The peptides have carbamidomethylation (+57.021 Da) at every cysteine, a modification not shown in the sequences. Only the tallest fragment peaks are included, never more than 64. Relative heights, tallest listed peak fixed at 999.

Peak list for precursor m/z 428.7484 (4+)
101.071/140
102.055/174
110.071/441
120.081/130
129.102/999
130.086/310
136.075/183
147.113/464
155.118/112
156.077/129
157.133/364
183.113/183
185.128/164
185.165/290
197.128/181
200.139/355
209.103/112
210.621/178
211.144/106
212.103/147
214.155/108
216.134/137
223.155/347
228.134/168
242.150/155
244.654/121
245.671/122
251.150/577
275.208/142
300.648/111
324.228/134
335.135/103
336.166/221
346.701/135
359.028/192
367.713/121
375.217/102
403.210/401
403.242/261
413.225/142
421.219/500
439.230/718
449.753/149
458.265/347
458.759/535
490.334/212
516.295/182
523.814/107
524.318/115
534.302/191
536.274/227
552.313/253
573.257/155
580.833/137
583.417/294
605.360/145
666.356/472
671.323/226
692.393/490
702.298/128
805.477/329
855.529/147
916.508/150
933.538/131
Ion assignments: 129.102 y1-18, 439.230 b4, 251.150 b2, 458.759 y8-17^2, 421.219 b4-18, 692.393 y6, 666.356 b6, 147.113 y1, 110.071 immonium H, 200.139 internal LN-28, 458.265 y8-18^2, 223.155 a2, 805.477 y7, 130.086 y1-17, 403.242 y7^2, 552.313 b5, 490.334 y4, 534.302 b5-18, 228.134 internal LN, 242.150 internal IQ, 916.508 y8-17, 605.360 y5, 275.208 y2, 101.071 immonium Q, 580.833 y10^2, 216.134 internal SK, 346.701 y6^2, 933.538 y8, 245.671 y4^2, 524.318 a5, 214.155 internal IQ-28, 523.814 y9^2
Leading candidate: HISTLNIQLSDSKKK
Est. probability: 99%
Elemental formula: C74H130N22O24 | Calculated monoisotopic mass: 1710.9628 Da | Precursor mass error: +1.0 ppm | Cleavages seen: 11 of 14 | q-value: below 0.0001 | Protein match: Myosin-11 (MYH11, P35749) | Organism: Homo sapiens | Stretches of unproven order: H1-I2, S3-T4, S12-K13

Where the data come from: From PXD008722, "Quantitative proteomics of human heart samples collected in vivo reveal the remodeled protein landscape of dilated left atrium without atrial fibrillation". The specimen is from Homo sapiens. The sample: material: right atrium biopsy; clinical group: mitral valve regurgitation; fraction: 5. Enzyme used for proteolysis: trypsin. The peptide ions were fragmented by HCD; the mass spectrometer was Q Exactive.